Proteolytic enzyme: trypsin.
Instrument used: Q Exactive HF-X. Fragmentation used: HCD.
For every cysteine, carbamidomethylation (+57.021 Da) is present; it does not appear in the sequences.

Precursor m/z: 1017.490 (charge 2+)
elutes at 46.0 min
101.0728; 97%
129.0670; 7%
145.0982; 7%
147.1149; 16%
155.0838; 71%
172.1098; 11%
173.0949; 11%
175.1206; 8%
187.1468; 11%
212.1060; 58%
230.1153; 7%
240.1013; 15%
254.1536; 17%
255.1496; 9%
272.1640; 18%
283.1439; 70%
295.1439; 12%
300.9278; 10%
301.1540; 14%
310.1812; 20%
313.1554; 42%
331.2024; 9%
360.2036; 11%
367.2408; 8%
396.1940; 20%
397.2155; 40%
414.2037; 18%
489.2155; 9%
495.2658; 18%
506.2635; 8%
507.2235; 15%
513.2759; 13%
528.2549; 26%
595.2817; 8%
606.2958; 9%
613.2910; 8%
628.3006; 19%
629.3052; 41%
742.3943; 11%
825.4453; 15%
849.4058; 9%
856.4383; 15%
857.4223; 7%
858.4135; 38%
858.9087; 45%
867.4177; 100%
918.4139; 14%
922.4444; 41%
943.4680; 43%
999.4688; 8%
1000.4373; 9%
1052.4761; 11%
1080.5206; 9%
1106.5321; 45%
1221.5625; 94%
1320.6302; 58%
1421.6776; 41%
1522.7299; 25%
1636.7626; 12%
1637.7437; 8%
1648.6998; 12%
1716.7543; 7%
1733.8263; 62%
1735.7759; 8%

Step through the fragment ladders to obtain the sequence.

Neutral mass 2032.965 Da (precursor m/z 1017.490, 2+).

y ions, from the C-terminus, starting at water plus a proton (19.018):
y1 147.1149: +128.0971 = K
y2 310.1812: +163.0663 = Y
y3 397.2155: +87.0343 = S
y4 528.2549: +131.0394 = M
y5 629.3052: +101.0503 = T
y6 742.3943: +113.0891 = L/I
y7 856.4383: +114.0440 = N
y8 943.4680: +87.0297 = S
y9 1106.5321: +163.0641 = Y
y10 1221.5625: +115.0304 = D
y11 1320.6302: +99.0677 = V
y12 1421.6776: +101.0474 = T
y13 1522.7299: +101.0523 = T
y14 1636.7626: +114.0327 = N
y15 1733.8263: +97.0637 = P
Going from the last y ion to the whole peptide (MH+): 300.15 = unidentified residues

b ladder, starting at 1.007 for a proton, read from the N-terminus:
b2 173.0949: +172.0876 = tentatively A + T, order unknown
b3 301.1540: +128.0591 = Q

The steps fix <172.0876>QPNTTVDYSNLTMSYK, where a mass stands for residues that they leave open. Any L could be I.

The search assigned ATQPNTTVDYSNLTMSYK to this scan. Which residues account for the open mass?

172.0876 = AT (calculated 172.085)
Total: 2032.941 Da calculated, 2032.965 Da from the precursor.

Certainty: 0.99
Explained peaks: {"imm Q": 101.07, "a2": 145.10, "y1": 147.11, "b2-H2O": 155.08, "b2": 173.09, "int. PN": 212.11, "int. TQ": 230.12, "b3-H2O": 283.14, "int. PNT-H2O": 295.14, "b3": 301.15, "y2": 310.18, "int. PNT": 313.16, "y3": 397.22, "int. PNTT": 414.20, "int. PNTTV": 513.28, "y4": 528.25, "int. PNTTVD": 628.30, "y5": 629.31, "y6": 742.39, "y7": 856.44, "y15-H2O++": 858.41, "y15-NH3++": 858.91, "y15++": 867.42, "y16-H2O++": 922.44, "y8": 943.47, "y9": 1106.53, "y10": 1221.56, "y11": 1320.63, "y12": 1421.68, "y13": 1522.73, "y14": 1636.76, "y15": 1733.83}